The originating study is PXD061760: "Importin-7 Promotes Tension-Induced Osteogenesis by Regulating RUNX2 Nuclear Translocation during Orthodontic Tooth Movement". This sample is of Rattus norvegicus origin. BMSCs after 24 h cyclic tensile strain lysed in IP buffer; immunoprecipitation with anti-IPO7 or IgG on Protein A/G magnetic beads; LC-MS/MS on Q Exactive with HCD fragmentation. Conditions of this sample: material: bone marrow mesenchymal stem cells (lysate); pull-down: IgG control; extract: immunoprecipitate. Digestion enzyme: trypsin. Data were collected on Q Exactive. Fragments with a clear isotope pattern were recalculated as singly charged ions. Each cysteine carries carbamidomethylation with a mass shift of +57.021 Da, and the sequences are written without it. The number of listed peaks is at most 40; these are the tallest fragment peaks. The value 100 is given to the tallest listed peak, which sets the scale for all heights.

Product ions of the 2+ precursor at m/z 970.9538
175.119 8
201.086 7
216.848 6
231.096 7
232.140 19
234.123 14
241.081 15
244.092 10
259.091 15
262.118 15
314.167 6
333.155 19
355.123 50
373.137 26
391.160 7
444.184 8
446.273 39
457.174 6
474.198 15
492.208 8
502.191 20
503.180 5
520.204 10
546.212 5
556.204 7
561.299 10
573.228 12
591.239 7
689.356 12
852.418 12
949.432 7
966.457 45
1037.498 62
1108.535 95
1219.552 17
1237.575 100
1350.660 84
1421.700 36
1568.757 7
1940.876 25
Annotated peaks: [(175.119, "y1"), (201.086, "int. EA"), (231.096, "a2"), (232.140, "y2"), (234.123, "int. NF-CO"), (241.081, "b2-H2O"), (244.092, "int. EN"), (259.091, "b2"), (262.118, "int. NF"), (333.155, "int. NFA"), (355.123, "b3-H2O"), (373.137, "b3"), (391.160, "int. ENF"), (446.273, "y4"), (492.208, "a4"), (502.191, "b4-H2O"), (503.180, "b4-NH3"), (520.204, "b4"), (561.299, "y5"), (573.228, "b5-H2O"), (591.239, "b5"), (689.356, "y6"), (852.418, "y7"), (949.432, "y8-NH3"), (966.457, "y8"), (1037.498, "y9"), (1108.535, "y10"), (1237.575, "y11"), (1350.660, "y12"), (1421.700, "y13"), (1568.757, "y14")]
Call: EENFALEAANYQDTIGR
Probability correct: 0.99
PTMs: none
Calculated monoisotopic mass: 1939.8912 Da
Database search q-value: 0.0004
Protein: Vimentin (Vim, P31000)
Residues: 348-364
Organism: Rattus norvegicus
Observed mass: 1939.893 Da